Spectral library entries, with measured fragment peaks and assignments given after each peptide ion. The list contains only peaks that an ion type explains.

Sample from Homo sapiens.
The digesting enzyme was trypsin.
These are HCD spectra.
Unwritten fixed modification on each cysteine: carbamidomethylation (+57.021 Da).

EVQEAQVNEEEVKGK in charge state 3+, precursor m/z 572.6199
101.0712	324	Q immonium
102.0552	423	a1
129.1021	607	y1-H2O
130.0861	200	y1-NH3
147.1125	281	y1
201.1229	999	a2
204.1338	214	y2
211.1073	428	b2-H2O
229.1177	145	b2
311.1341	120	int QEA-H2O
329.1449	161	int QEA
332.2283	125	y3
339.1655	211	b3-H2O
431.2963	74	y4
468.2085	73	b4-H2O
502.1768	62	int NEEE
615.8177	63	y11^2+
689.3823	109	y6
735.3636	63	y13-H2O^2+
735.8605	105	y13-NH3^2+
818.4218	69	y7
932.4670	210	y8
1031.5333	99	y9
Certainty: 99%

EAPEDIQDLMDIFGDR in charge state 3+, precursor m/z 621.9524
101.0716	90	Q immonium
102.0557	78	a1
104.0535	260	M immonium
120.0813	326	F immonium
173.0925	174	a2
175.1194	397	y1
183.0770	86	b2-H2O
199.1080	70	int PE-CO
201.0874	105	b2
201.1239	314	int DI-CO
227.1031	167	int PE
229.1188	176	int DI
242.1504	110	int IQ
244.0930	152	int QD
247.0754	112	int MD
342.1303	756	int PED
347.1680	387	y3
357.1776	137	int DIQ
360.1589	82	int DLM
455.2138	200	int PEDI
477.2101	82	y4-NH3
494.2367	979	y4
524.2001	257	b5-H2O
542.2104	88	b5
583.2733	123	int PEDIQ
607.3199	569	y5
637.2823	157	b6-H2O
655.2938	177	b6
698.2996	519	int PEDIQD
722.3472	999	y6
853.3878	695	y7
898.3801	149	b8
966.4737	103	y8
1011.4622	75	b9
1081.5000	173	y9
Certainty: 99%

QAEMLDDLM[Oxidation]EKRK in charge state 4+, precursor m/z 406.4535
102.0552	77	E immonium
104.0532	57	M immonium
129.1022	600	y1-H2O
130.0862	74	y1-NH3
147.1126	80	y1
183.0762	213	b2-NH3
200.1028	280	b2
303.2141	157	y2
311.1347	215	b3-H2O
312.1188	210	b3-NH3
329.1451	879	b3
344.1460	75	int LDD
378.7396	135	y6-CH4SO^2+
410.7392	341	y6^2+
431.3090	159	y3
436.2516	223	y7-CH4SO^2+
442.1748	208	b4-H2O
460.1820	288	b4
468.2507	384	y7^2+
493.7645	557	y8-CH4SO^2+
516.7579	161	y8-H2O^2+
525.7653	999	y8^2+
550.3058	188	y9-CH4SO^2+
560.3493	80	y4
582.3104	136	y9^2+
643.3848	168	y5-CH4SO
Certainty: 99%

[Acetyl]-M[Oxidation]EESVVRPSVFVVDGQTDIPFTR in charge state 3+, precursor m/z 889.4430
120.0808	64	F immonium
175.1189	30	y1
190.0533	57	b1
259.0931	18	int EE
276.1670	16	y2
301.1165	15	int DGQ
431.2282	13	int PSVF
448.1401	70	b3
520.2885	999	y4
616.2267	108	b5-H2O
633.3741	145	y5
660.3263	16	b11^2+
733.3030	28	b6
748.4009	152	y6
849.4540	102	y7
960.4722	22	y8-NH3
1016.5101	30	y9-H2O
1034.5261	82	y9
1149.5591	61	y10
1172.5684	70	b10
1319.6296	95	b11
1418.7009	69	b12
1517.7617	57	b13
Certainty: 99%